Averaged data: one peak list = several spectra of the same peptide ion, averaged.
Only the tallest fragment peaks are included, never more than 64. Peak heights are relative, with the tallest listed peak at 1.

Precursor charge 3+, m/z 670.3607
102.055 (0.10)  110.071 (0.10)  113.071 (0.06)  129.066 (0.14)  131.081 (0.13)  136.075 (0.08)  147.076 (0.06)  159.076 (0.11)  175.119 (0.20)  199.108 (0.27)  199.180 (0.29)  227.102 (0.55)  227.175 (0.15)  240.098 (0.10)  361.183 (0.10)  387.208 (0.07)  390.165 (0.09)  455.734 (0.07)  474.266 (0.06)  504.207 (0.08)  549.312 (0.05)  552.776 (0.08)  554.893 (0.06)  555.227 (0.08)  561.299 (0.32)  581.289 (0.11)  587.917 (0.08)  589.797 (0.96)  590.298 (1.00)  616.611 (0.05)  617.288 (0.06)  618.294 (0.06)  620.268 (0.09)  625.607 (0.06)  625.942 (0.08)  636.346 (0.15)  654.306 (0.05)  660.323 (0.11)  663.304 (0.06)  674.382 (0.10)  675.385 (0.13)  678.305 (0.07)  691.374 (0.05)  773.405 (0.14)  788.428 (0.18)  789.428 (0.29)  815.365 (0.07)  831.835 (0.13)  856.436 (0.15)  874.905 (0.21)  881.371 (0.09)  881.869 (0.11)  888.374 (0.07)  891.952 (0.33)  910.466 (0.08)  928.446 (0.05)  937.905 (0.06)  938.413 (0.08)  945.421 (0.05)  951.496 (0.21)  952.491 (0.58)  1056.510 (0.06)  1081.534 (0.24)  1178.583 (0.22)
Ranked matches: {"LLAGGTDVLIQLHHHNDR": 0.90}
PTMs: none | Molecular formula: C87H141N29O26 | Backbone bonds with an ion: 8 of 17 | Order not fixed by the main ion series: G4-D7, V8-I10, H14-D17
What each peak is: y1 (175.119) | y5 (678.305) | y6 (815.365) | y7 (928.446) | y8 (1056.510) | y11^2 (691.374) | y15^2 (856.436) | y16^2 (891.952) | b2 (227.175) | a2 (199.180) | Imm-H (110.071)

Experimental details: Organism: Escherichia coli. Dissociation method: HCD.